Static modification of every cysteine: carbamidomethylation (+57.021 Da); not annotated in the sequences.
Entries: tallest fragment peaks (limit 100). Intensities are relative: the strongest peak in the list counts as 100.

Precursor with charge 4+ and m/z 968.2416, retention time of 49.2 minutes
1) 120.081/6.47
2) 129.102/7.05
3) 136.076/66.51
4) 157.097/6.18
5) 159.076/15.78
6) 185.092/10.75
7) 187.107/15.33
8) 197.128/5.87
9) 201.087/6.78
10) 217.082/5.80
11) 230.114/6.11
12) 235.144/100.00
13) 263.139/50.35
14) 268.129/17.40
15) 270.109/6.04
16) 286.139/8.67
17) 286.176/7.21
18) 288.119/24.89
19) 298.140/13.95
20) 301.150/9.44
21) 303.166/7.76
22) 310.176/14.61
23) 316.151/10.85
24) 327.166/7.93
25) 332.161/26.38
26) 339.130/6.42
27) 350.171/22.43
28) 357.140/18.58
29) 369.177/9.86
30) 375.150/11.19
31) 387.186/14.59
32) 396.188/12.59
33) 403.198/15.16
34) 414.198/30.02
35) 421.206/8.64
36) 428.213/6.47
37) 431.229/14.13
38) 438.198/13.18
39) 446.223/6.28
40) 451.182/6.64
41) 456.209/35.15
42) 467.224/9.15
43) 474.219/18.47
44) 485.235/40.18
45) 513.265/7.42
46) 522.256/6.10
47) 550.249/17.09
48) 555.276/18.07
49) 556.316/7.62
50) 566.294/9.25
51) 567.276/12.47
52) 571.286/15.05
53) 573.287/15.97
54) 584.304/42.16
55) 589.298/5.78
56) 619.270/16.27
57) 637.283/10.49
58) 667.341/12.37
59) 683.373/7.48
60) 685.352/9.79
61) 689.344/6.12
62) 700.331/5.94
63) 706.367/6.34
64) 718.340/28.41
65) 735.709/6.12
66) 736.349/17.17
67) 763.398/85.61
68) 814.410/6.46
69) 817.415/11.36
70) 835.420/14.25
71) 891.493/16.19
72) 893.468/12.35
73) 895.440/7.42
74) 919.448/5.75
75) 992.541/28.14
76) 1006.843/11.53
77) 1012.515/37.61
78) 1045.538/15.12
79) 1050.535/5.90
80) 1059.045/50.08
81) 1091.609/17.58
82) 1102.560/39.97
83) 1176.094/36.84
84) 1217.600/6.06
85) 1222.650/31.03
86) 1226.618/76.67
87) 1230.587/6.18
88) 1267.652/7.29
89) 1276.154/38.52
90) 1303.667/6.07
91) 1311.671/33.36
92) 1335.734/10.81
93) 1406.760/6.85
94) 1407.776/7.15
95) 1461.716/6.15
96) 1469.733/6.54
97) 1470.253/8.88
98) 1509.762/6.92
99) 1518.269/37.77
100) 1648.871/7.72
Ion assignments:
310.176: y2 +YK
567.276: y4 +QE
763.398: y6 +PV
891.493: y7 +K
992.541: y8 +T
1091.609: y9 +V
1222.650: y10 +M
1335.734: y11 +I
1406.760: y12 +A
1648.871: y14 +NQ
893.468: y15++ +H
1059.045: y18++ +PSF
706.367: y18+++
1102.560: y19++ +S
1176.094: y20++ +F
1226.618: y21++ +T
1276.154: y22++ +V
1311.671: y23++ +A
1469.733: y26++ +STQ
1518.269: y27++ +P
1012.515: y27+++
1045.538: y28+++ +V
263.139: b2 +YV
350.171: b3 +S
421.206: b4 +A
550.249: b5 +E
637.283: b6 +S
736.349: b7 +V
835.420: b8 +V
129.102: y1-H2O
1050.535: y18-NH3++
1509.762: y27-NH3++
332.161: b3-H2O
403.198: b4-H2O
619.270: b6-H2O
718.340: b7-H2O
817.415: b8-H2O
235.144: a2
522.256: a5
157.097: internal-PS-CO
159.076: internal-SA
185.092: internal-PS
187.107: internal-VS
197.128: internal-VP
201.087: internal-AE
217.082: internal-ES
230.114: internal-TQ
268.129: internal-PST-H2O
270.109: internal-SAE-H2O
286.139: internal-PST
286.176: internal-SVV
288.119: internal-SAE
298.140: internal-ESV-H2O
301.150: internal-TQA
316.151: internal-ESV
375.150: internal-SAES
387.186: internal-VSAE
414.198: internal-PSTQ
485.235: internal-PSTQA
584.304: internal-PSTQAV
120.081: Imm-F
136.076: Imm-Y
1407.776: y12 isotope
Top hit: YVSAESVVPSTQAVTFSPSFHNQAIMVTKPVQEYK (firm, 99%)
PTMs: none
Formula: C175H269N43O54S
Monoisotopic mass: 3868.9346 Da
Mass error: +0.7 ppm
Intensity explained: 79%
Protein: A-kinase anchor protein 11 (AKAP11, Q9UKA4)
Location: 727-761
Species: Homo sapiens
Measured neutral mass: 3868.937 Da
Order not shown by the fragments: Y1-V2, S10-Q12, P18-F20, N22-Q23, P30-V31, Q32-E33, Y34-K35

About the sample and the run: The sample: material: SDS-PAGE gel band of immunoprecipitate; treatment: immunoprecipitation with monoclonal antibody; extract: antibody pull-down, in-gel digest. enzyme=trypsin. Fragmentation by HCD.